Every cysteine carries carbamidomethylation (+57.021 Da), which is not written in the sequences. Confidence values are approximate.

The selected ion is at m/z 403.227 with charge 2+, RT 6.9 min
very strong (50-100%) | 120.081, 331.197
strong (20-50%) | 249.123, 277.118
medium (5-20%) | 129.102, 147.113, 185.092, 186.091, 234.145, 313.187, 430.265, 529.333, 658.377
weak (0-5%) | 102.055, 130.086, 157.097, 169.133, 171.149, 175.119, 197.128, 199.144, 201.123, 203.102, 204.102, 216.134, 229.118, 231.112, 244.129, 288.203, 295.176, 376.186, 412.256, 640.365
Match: FEVVPSK, 0.99
Modifications: none
Theoretical neutral mass: 804.4382 Da
Explained intensity: 95%
Order not fixed by the main ion series: none
Interpreted peaks: {"102.055": "immonium E", "120.081": "immonium F", "129.102": "y1-H2O", "130.086": "y1-NH3", "147.113": "y1", "157.097": "PS-CO internal", "169.133": "VP-CO internal", "171.149": "VV-CO internal", "185.092": "PS internal", "197.128": "VP internal", "199.144": "VV internal", "201.123": "EV-CO internal", "216.134": "y2-H2O", "229.118": "EV internal", "234.145": "y2", "249.123": "a2", "277.118": "b2", "313.187": "y3-H2O", "331.197": "y3", "376.186": "b3", "412.256": "y4-H2O", "430.265": "y4", "529.333": "y5", "640.365": "y6-H2O", "658.377": "y6"}

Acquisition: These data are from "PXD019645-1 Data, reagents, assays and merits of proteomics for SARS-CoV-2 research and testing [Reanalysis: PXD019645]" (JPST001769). enzyme=trypsin. The spectra were recorded on Orbitrap Fusion Lumos.